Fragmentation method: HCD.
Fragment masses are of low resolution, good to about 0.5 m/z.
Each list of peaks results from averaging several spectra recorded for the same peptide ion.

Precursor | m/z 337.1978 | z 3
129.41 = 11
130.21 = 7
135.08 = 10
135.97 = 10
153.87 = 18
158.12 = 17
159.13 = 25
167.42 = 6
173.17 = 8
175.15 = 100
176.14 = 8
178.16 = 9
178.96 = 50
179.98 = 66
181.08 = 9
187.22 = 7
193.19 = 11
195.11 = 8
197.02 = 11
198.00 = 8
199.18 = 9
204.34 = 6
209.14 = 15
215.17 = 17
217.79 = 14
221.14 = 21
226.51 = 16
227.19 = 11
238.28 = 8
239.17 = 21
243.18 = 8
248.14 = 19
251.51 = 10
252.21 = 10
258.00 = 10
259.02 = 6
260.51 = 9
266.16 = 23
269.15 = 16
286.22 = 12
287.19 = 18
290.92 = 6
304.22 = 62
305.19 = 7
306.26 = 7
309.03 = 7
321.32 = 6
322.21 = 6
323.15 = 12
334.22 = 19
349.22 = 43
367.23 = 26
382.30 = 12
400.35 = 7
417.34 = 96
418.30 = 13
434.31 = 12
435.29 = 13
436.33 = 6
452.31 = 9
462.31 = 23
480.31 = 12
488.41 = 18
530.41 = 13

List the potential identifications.
GAHTLLLER [99%]

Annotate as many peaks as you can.
158.12: y(1)-NH3
175.15: y(1)
248.14: b(3)-H2O
266.16: b(3)
286.22: y(2)-H2O
287.19: y(2)-NH3
304.22: y(2)
349.22: b(4)-H2O
367.23: b(4)
400.35: y(3)-NH3
417.34: y(3)
480.31: b(5)
530.41: y(4)

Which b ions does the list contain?
b3, b4 and b5.

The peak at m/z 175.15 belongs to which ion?
It is y(1) at m/z 175.15: the last residue (R), charge 1+.

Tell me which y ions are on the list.
y1, y2, y3 and y4.

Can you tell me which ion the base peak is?
m/z: 175.15 | Ion: y(1) | Description: the last residue (R), charge 1+